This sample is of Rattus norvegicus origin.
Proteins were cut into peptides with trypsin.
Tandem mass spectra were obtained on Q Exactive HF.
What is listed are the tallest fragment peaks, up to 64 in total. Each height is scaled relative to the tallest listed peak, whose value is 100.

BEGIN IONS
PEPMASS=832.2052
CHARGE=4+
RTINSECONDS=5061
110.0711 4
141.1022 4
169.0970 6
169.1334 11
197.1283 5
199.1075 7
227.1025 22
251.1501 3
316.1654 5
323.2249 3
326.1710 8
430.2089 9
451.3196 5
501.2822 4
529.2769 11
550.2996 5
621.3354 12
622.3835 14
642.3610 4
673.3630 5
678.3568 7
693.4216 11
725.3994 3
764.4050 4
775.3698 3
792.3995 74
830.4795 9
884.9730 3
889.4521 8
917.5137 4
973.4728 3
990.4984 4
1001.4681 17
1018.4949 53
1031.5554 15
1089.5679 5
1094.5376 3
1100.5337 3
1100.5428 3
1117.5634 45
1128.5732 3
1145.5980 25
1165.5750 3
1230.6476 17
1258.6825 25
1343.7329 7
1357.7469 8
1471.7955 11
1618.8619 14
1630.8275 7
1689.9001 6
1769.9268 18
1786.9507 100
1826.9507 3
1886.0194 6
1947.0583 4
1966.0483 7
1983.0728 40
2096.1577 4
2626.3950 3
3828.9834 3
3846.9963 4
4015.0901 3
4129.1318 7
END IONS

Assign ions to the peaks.
mz,ion
110.0711,H immonium
141.1022,int(PA-CO)
169.0970,int(PA)
169.1334,int(PV-CO)
197.1283,int(PV)
199.1075,int(PE-CO)
227.1025,int(PE)
251.1501,b2
316.1654,int(PAF)
326.1710,int(PEV)
430.2089,int(PAFN)
451.3196,y1
529.2769,int(PAFNV)
550.2996,b5
621.3354,b6
622.3835,y3
642.3610,int(PAFNVI)
678.3568,b7
693.4216,y4
764.4050,a8
775.3698,b8-NH3
792.3995,b8
830.4795,y5
884.9730,y15-H2O^2
889.4521,b9
917.5137,y6
990.4984,a10
1001.4681,b10-NH3
1018.4949,b10
1031.5554,y8
1089.5679,a11
1100.5337,b11-NH3
1117.5634,b11
1128.5732,y9-NH3
1145.5980,y9
1230.6476,b12
1258.6825,y10
1343.7329,b13
1357.7469,y11
1471.7955,y12
1618.8619,y13
1689.9001,y14
1769.9268,y15-NH3
1786.9507,y15
1886.0194,y16
1966.0483,y17-NH3
1983.0728,y17
2096.1577,y18

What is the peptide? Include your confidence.
HIADLAGNPEVILPVPAFNVINGGSHAGNK[TMTpro]
Match confidence: 0.99

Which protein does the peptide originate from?
Alpha-enolase (Eno1, P04764), residues 133 to 162 (not unique: other genes encoding it, 3).

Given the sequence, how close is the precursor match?
Theory gives m/z 832.2049; the error is then +0.4 ppm.

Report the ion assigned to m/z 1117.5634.
The peak at m/z 1117.5634 comes from b11, that is, the first 11 residues (HIADLAGNPEV), charge 1+.

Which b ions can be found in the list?
b2, b5, b6, b7, b8, b9, b10, b11, b12 and b13.